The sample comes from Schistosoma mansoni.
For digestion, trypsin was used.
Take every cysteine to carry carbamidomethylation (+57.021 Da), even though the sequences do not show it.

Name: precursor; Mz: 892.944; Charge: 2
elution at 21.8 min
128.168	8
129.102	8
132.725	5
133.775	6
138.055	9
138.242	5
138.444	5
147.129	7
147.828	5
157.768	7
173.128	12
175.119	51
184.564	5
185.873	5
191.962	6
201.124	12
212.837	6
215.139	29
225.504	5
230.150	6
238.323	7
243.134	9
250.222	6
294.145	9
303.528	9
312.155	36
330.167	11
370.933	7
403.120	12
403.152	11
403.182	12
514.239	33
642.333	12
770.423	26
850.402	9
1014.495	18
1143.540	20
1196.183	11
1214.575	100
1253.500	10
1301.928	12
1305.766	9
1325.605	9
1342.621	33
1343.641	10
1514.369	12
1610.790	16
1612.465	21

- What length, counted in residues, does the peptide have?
  15 residues.

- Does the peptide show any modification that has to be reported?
  No modification to report.

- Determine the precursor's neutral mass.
  1783.873 Da, calculated as (m/z − 1.00728) × 2.

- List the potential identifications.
  EISLQAEEDKKSHDR
Estimated confidence: 99%

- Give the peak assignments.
  175.12 -> y1; 514.24 -> y4; 770.42 -> y6; 1014.50 -> y8; 1214.58 -> y10; 1342.62 -> y11; 243.13 -> b2; 330.17 -> b3; 642.33 -> b6; 1143.54 -> b10; 1610.79 -> b14; 1325.61 -> y11-NH3; 312.16 -> b3-H2O; 215.14 -> a2; 173.13 -> internal IS-CO; 201.12 -> internal IS

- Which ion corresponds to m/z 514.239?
  For m/z 514.239, the assignment is y4: the last 4 residues (SHDR), charge 1+.

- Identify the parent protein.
  Paramyosin (A0A3Q0KIP4), residues 1835 to 1849 (other genes whose proteins hold it: 2).